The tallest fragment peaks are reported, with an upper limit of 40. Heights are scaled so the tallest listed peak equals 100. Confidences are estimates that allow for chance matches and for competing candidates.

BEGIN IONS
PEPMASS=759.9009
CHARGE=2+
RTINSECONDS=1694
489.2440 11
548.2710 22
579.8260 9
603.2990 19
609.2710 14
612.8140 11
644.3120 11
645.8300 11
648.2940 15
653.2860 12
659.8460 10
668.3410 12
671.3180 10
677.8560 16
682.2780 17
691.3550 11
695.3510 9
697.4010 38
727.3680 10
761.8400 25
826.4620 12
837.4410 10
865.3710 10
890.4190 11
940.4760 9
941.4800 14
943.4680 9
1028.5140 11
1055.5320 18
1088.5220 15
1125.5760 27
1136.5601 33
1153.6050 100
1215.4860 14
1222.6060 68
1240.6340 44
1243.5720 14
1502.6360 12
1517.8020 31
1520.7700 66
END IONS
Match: NVKQNIQDNVSLF
ID confidence: 60%
Peak annotations: 697.40 -> b6, 940.48 -> b8, 1153.61 -> b10, 1240.63 -> b11, 1136.56 -> b10-NH3, 1222.61 -> b11-H2O

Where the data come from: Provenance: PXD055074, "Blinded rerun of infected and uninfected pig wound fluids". Species sampled: Sus scrofa domesticus. Sample details: material: wound fluid from dressing; time: 24 hours post infection (day 1); extract: endogenous peptides (30 kDa filtrate). Digestion was done with trypsin. Instrument = timsTOF HT.